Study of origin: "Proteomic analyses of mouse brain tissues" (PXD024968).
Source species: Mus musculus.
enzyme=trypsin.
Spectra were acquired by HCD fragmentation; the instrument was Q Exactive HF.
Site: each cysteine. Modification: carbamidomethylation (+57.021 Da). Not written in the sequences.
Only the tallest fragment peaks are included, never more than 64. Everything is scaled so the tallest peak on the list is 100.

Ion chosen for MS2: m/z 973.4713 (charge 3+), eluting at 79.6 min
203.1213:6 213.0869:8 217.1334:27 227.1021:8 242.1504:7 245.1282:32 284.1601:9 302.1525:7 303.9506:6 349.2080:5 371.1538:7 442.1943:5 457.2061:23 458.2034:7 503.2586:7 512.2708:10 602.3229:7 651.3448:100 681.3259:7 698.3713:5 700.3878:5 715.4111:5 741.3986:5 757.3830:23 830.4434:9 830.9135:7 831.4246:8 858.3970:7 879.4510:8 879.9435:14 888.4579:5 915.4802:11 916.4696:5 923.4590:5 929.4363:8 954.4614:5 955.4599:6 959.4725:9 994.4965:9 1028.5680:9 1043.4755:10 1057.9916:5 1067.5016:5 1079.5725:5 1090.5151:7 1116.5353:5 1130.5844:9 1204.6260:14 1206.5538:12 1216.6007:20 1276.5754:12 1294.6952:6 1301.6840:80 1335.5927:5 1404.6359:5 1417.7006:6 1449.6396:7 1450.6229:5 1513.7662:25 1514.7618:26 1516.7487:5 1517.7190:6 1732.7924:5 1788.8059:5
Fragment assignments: {"y3": 349.21, "y4": 512.27, "y6": 698.37, "y7": 858.40, "y8": 929.44, "y9": 1043.48, "y10": 1206.55, "y11": 1335.59, "y12": 1449.64, "y15": 1788.81, "b8": 741.40, "b9": 888.46, "b11": 1130.58}
Top hit: LAAAM[+15.9949]PVAFLEPELNEYNACSVYTTK (0.90)
Formula: C130H200N30O42S2
Monoisotopic mass: 2917.3878 Da
Precursor error: +1.5 ppm
Matched intensity: 12%
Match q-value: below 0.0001
Species: Mus musculus
Neutral mass: 2917.392 Da
Residues the ladder does not order: L1-A8, L10-E11, P12-L14, S21-V22, T24-K26